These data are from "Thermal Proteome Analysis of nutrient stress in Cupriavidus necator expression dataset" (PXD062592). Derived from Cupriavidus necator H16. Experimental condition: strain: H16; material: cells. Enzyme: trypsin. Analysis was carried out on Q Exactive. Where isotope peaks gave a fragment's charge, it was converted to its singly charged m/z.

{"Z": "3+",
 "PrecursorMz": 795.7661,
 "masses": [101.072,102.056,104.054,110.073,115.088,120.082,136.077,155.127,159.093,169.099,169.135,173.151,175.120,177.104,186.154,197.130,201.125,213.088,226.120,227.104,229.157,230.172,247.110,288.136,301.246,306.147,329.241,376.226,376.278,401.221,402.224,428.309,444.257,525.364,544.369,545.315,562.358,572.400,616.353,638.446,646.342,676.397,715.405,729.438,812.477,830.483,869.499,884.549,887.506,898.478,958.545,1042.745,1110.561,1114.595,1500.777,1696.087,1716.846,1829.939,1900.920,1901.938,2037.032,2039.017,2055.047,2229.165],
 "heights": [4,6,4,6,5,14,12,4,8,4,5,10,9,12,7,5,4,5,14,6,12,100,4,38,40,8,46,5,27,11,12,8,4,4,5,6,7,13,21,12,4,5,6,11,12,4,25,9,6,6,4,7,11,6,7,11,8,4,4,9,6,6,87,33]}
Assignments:
175.120  y1 +R
898.478  y7
1110.561  y9 +PD
329.241  b1 +(+229.16)-V
428.309  b2 +V
525.364  b3 +P
638.446  b4 +I
2039.017  y17-18
884.549  b6-18
301.246  a1
376.226  internal YVL
101.072  immonium Q
102.056  immonium E
104.054  immonium M
136.077  immonium Y
230.172  cleaved tag
Shortlist:
1. (+229.16)-VVPIYTEMLPDYQGYVLR	0.90
PTMs: a TMT 6/10/11-plex tag on the N-terminus
Calculated monoisotopic mass: 2384.2653 Da
Explained intensity: 35%
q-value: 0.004
Source protein: Lauroyl acyltransferase (H16_A0228, Q0KF41)
Position in protein: 227-244
Species: Cupriavidus necator
Neutral mass: 2384.276 Da
Stretches of unproven order: Y5-L9, P10-D11, Y12-L17